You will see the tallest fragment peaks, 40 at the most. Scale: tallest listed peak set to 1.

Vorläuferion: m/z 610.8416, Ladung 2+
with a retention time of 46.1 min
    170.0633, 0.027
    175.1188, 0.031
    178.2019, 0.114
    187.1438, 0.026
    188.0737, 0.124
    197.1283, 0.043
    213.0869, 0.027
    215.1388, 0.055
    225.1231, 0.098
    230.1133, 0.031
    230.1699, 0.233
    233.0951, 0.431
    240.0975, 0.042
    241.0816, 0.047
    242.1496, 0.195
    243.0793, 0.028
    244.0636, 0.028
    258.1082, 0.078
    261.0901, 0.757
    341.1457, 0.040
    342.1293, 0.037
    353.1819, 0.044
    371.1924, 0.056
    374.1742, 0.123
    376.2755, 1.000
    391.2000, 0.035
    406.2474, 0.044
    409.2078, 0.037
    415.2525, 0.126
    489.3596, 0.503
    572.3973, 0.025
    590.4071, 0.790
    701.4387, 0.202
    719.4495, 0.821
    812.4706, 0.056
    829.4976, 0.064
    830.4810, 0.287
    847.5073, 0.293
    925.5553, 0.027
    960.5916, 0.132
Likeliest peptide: [Acetyl]-M[Oxidation]ALEQTLK[TMT6plex] (0.65); alternatively [Acetyl]-M[Oxidation]ALQETLK[TMT6plex] (0.35)
Two adjacent residues could be the other way round.
Measured neutral mass: 1219.669 Da
Peak labels, assuming the first:
mz,ion
187.14,int TL-CO
197.13,int TL-H2O
215.14,int TL
230.11,int QT
230.17,whole tag
233.10,a(2)
240.10,int EQ-H2O
243.08,b(2)-H2O
258.11,int EQ
261.09,b(2)
353.18,int LEQ-H2O
371.19,int LEQ
374.17,b(3)
376.28,y(1)
415.25,y(5)-H2O^2+
489.36,y(2)
572.40,y(3)-H2O
590.41,y(3)
701.44,y(4)-NH3
829.50,y(5)-H2O
830.48,y(5)-NH3
847.51,y(5)
960.59,y(6)

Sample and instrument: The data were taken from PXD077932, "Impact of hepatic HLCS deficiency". This sample is of Mus musculus origin. Experimental condition: run type: fraction series; material: liver; genotype: Hlcs floxed; time: 24 h fasted; tmt mix: eGFP-injected control and iCre-injected Hlcs liver knockout; fraction: 24. The digest was prepared with trypsin. Data were collected with HCD fragmentation on Orbitrap Fusion Lumos.